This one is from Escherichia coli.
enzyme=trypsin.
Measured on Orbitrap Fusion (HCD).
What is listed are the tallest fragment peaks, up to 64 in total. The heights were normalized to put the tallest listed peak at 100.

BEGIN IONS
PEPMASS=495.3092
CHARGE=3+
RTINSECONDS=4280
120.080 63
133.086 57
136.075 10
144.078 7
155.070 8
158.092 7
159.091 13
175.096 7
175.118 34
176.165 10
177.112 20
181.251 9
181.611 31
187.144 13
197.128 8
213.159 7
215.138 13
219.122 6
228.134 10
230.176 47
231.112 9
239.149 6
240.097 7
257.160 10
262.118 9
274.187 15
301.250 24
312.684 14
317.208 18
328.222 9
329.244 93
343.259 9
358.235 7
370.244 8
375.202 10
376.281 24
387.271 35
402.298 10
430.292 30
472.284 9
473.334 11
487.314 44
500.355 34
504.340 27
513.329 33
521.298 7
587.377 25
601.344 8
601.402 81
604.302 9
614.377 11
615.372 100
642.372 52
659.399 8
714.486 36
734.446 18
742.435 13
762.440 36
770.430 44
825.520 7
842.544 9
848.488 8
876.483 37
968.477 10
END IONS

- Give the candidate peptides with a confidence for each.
  [TMT6plex]-VPSEQLTLLVR
Est. probability: 0.99

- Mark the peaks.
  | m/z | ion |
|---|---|
| 175.118 | y1 |
| 274.187 | y2 |
| 387.271 | y3 |
| 500.355 | y4 |
| 601.402 | y5 |
| 714.486 | y6 |
| 842.544 | y7 |
| 642.372 | b4 |
| 770.430 | b5 |
| 158.092 | y1-NH3 |
| 257.160 | y2-NH3 |
| 370.244 | y3-NH3 |
| 825.520 | y7-NH3 |
| 521.298 | y9-NH3++ |
| 328.222 | internal LTL |

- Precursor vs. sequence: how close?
  Using the theoretical m/z of 495.3064, one obtains an error of +5.7 ppm.

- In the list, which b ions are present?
  b4 and b5.